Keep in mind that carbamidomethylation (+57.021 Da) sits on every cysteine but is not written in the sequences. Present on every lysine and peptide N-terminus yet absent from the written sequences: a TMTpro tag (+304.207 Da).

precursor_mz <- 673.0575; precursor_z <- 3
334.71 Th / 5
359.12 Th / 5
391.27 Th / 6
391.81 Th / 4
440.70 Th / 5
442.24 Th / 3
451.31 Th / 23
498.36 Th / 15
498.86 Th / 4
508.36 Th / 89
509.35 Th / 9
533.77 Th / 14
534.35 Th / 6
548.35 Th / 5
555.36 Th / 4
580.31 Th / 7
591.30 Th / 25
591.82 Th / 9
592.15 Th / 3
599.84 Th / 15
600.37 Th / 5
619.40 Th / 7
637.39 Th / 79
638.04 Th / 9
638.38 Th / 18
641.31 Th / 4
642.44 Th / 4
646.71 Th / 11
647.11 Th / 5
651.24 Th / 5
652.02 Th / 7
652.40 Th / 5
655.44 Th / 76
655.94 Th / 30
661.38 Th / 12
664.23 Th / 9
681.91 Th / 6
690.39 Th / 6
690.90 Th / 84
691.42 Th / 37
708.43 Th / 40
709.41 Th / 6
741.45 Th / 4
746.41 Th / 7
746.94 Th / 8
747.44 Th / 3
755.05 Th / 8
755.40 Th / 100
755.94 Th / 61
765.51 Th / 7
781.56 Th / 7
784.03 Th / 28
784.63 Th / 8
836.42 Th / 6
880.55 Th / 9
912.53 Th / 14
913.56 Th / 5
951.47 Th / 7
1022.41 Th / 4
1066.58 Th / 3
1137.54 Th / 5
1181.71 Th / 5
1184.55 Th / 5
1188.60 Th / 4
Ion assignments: 451.31 y1 +K; 508.36 y2 +G; 637.39 y3 +E; 708.43 y4 +A; 836.42 y5 +Q; 951.47 y6 +D; 1137.54 y8 +DA; 442.24 b1 +H; 555.36 b2 +I; 334.71 b3^2+ +L; 781.56 b4 +I; 391.27 b4^2+; 880.55 b5 +V; 498.36 b6^2+ +D; 1066.58 b7 +A; 533.77 b7^2+; 1181.71 b8 +D; 591.30 b8^2+; 655.44 b9^2+ +Q; 690.90 b10^2+ +A; 755.40 b11^2+ +E; 784.03 b12^2+ +G; 690.39 y4-H2O; 509.35 y2 iso1; 709.41 y4 iso1
Best hit: HILIVDADQAEGK
Certainty: 0.99
Mods: only the fixed ones
Monoisotopic mass: 2016.1501 Da
Error: +0.3 ppm
Share of listed intensity explained: 64%
Cleavages seen: 12 of 12
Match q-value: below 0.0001
Neutral mass: 2016.151 Da
Order not shown by the fragments: none

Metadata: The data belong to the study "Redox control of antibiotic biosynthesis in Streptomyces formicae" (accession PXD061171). The sample is from Streptomyces formicae. Experimental condition: material: whole-cell biomass; medium: SFM agar; time: 5 days growth. Peptides were generated by digestion with trypsin. Run on Orbitrap Eclipse, fragmented with CID. The fragment scans are low resolution (about ±0.5 m/z).